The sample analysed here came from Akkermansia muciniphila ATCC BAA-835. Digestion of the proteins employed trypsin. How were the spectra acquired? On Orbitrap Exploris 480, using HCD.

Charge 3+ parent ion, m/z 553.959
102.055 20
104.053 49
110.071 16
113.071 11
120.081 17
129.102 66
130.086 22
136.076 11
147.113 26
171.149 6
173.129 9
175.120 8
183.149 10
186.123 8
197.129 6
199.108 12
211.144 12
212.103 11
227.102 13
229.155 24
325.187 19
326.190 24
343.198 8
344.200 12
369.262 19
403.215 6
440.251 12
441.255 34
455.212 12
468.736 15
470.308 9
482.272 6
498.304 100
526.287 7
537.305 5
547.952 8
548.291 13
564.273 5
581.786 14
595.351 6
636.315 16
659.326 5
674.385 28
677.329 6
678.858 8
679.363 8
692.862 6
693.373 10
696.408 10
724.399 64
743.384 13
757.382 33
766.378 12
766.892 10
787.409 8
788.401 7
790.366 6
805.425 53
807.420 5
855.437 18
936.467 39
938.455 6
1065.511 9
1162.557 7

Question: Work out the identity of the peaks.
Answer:
147.113	y1 +K
674.385	y5
805.425	y6 +M
403.215	y6 2+
936.467	y7 +M
468.736	y7 2+
1065.511	y8 +E
1162.557	y9 +P
581.786	y9 2+
369.262	b3 +RLV
498.304	b4 +E
595.351	b5 +P
724.399	b6 +E
855.437	b7 +M
636.315	b10 2+ +MER
692.862	b11 2+ +I
757.382	b12 2+ +E
129.102	y1-H2O
130.086	y1-NH3
787.409	y6-H2O
788.401	y6-NH3
743.384	y12-H2O 2+
470.308	a4
696.408	a6
547.952	precursor-H2O 3+
199.108	int(EP-CO)
227.102	int(EP)
455.212	int(VEPE)
102.055	imm(E)
104.053	imm(M)
548.291	precursor-H2O 3+ iso1

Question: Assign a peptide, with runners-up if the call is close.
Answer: RLVEPEMMERIEK
Probability correct: 99%